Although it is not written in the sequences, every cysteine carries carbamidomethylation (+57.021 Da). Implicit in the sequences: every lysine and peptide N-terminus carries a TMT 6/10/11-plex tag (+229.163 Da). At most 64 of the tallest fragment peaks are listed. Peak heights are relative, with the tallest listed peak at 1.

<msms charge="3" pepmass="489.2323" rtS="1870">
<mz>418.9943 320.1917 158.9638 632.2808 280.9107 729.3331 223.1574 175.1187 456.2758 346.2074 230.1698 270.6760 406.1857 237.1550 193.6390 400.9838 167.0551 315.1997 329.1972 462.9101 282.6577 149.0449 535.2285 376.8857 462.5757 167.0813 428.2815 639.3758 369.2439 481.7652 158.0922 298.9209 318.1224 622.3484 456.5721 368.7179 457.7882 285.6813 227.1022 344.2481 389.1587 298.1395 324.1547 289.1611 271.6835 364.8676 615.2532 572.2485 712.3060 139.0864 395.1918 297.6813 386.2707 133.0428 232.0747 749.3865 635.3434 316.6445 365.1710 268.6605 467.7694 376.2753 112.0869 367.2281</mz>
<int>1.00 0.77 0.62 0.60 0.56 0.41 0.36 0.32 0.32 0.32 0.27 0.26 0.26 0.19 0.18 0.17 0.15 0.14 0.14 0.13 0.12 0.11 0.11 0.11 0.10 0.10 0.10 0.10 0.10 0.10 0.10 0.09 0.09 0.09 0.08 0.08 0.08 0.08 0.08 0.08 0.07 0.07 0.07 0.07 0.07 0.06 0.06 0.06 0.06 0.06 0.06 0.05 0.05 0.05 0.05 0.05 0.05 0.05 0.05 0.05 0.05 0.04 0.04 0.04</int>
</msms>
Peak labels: 112.0869 [imm(R-NH3)], 133.0428 [imm(C(cam))], 158.0922 [y(1)-NH3], 175.1187 [y(1)], 193.6390 [b(1)++], 230.1698 [cleaved tag], 237.1550 [b(2)++], 285.6813 [b(3)++], 298.1395 [internal-PEA], 316.6445 [y(5)++], 318.1224 [y(2)-NH3], 320.1917 [b(4)-H3PO4++], 324.1547 [internal-PPE], 365.1710 [y(6)++], 368.7179 [b(5)-H3PO4++], 386.2707 [b(1)], 389.1587 [y(3)-NH3], 395.1918 [internal-PPEA], 406.1857 [y(3)], 456.2758 [b(2)-NH3], 456.5721 [precursor-H3PO4+++], 481.7652 [b(7)-H3PO4++], 535.2285 [y(4)], 615.2532 [y(5)-NH3], 632.2808 [y(5)], 639.3758 [b(4)-H3PO4], 712.3060 [y(6)-NH3], 729.3331 [y(6)]
Matches: {"RSPS[+79.9663]PPEACR": "secure"}
Formula: C54[13C]4H98N18[15N]O21PS | Error: +0.2 ppm | Explained intensity: 45% | Cleavages seen: 8 of 9 | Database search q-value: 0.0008 | Protein: Interferon regulatory factor 8 (IRF8, Q02556) | Taxon: Homo sapiens | Precursor neutral mass: 1464.675 Da | Order taken from the database: A8-C9

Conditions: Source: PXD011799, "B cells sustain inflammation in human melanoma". The specimen is from Homo sapiens. Sample details: material: EBV-immortalized B cells (peripheral blood and tumor-associated); extract: TiO2 phosphopeptide enrichment; fraction: 9. Protein cleavage by trypsin. Instrument used: Orbitrap Fusion Lumos. Fragmentation used: HCD.